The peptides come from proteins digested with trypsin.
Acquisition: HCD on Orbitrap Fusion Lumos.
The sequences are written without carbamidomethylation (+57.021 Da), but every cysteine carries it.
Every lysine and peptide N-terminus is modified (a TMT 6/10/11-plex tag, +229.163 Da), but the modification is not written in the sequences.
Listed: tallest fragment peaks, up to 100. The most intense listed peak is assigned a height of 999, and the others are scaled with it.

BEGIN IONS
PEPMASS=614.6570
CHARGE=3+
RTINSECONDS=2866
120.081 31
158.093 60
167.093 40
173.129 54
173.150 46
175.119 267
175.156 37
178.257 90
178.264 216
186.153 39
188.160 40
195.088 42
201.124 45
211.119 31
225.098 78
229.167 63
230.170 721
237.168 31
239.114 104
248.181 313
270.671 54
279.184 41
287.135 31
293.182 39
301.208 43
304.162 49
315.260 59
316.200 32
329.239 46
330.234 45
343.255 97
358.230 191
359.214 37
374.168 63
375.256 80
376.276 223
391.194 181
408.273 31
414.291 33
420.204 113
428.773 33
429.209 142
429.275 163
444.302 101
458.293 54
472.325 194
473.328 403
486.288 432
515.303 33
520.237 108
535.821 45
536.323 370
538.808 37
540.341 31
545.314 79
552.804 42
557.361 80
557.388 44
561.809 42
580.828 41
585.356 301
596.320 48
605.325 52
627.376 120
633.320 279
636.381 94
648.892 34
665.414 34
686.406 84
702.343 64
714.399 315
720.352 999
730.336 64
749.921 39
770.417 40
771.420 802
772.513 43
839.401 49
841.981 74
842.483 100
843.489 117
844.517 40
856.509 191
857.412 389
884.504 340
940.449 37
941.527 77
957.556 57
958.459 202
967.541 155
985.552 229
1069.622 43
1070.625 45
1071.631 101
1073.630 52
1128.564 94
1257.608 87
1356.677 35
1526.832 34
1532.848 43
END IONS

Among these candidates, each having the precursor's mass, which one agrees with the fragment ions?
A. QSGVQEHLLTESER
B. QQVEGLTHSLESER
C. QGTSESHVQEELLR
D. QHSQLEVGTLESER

QQVEGLTHSLESER, choice B. The matched b and y ions number 5 for A, 21 for B, 2 for C and 7 for D.

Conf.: almost certain, 99%
Fragment matches: 720.352 = y(6), 771.420 = b(5), 230.170 = whole tag, 486.288 = b(2), 857.412 = y(7), 884.504 = b(6), 714.399 = b(4), 585.356 = b(3), 633.320 = y(5), 175.119 = y(1), 985.552 = b(7), 958.459 = y(8), 358.230 = b(1), 856.509 = a(6), 391.194 = y(3), 967.541 = b(7)-H2O, 429.209 = y(7)^2+, 420.204 = y(7)-H2O^2+, 520.237 = y(4), 239.114 = int. TH, 1128.564 = y(10), 1257.608 = y(11), 686.406 = a(4), 557.361 = a(3), 225.098 = int. HS, 702.343 = y(6)-H2O, 374.168 = y(3)-NH3, 158.093 = y(1)-NH3, 957.556 = a(7), 458.293 = a(2), 173.129 = int. SL-CO, 605.325 = b(9)^2+, 839.401 = y(7)-H2O, 304.162 = y(2), 596.320 = b(9)-H2O^2+, 330.234 = a(1), 201.124 = int. SL, 561.809 = b(8)^2+, 552.804 = b(8)-H2O^2+, 940.449 = y(8)-H2O, 1356.677 = y(12), 211.119 = int. TH-CO, 287.135 = y(2)-NH3